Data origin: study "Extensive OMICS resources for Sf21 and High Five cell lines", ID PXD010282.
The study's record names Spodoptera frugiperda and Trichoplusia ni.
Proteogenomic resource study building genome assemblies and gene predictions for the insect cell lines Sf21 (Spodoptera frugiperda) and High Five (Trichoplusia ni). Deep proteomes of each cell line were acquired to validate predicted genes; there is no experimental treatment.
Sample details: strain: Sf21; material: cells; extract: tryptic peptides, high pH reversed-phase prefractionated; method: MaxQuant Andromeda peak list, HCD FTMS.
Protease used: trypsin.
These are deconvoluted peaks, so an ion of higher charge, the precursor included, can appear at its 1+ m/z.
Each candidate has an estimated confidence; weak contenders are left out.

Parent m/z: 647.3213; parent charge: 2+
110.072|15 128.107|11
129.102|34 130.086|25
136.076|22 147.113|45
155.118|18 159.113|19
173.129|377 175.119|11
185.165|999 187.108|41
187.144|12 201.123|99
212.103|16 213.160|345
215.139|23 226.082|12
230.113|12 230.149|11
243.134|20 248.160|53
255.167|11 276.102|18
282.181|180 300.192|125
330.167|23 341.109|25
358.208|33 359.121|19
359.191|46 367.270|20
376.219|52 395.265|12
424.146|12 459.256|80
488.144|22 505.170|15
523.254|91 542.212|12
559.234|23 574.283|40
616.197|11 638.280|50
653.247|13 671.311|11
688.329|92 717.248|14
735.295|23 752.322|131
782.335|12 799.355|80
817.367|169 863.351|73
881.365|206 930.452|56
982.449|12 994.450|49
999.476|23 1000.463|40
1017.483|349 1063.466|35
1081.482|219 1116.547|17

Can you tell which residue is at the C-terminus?
K, that is, lysine.

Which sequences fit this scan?
1. LVSIENDM[Oxidation]QTK, 0.99

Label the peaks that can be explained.
185.165  a2+
173.129  int(SI-CO)
1017.483  y9-CH4SO+
213.160  b2+
1081.482  y9+
881.365  y7+
282.181  b3-H2O+
817.367  y7-CH4SO+
752.322  y6+
300.192  b3+
201.123  int(SI)
688.329  y6-CH4SO+
523.254  y4+
459.256  y4-CH4SO+
863.351  y7-H2O+
930.452  y8-CH4SO+
248.160  y2+
376.219  y3+
638.280  y5+
994.450  y8+
359.191  y3-NH3+
147.113  y1+
187.108  int(VS)
574.283  y5-CH4SO+
1063.466  y9-H2O+
129.102  y1-H2O+
358.208  y3-H2O+
130.086  y1-NH3+
341.109  int(END-H2O)
735.295  y6-NH3+
330.167  int(SIE)
215.139  int(IE-CO)
243.134  int(IE)
159.113  int(VS-CO)
359.121  int(END)
276.102  int(M[Oxidation]Q)
1116.547  y10-CH4SO+
212.103  int(QT-H2O)
505.170  int(NDM[Oxidation]Q)
395.265  b4-H2O+
230.113  int(QT)
230.149  y2-H2O+

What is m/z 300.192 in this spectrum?
The signal at m/z 300.192 is annotated b3+: the first 3 residues (LVS), charge 1+.

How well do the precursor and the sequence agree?
The error is -0.1 ppm, given a calculated m/z of 647.3214.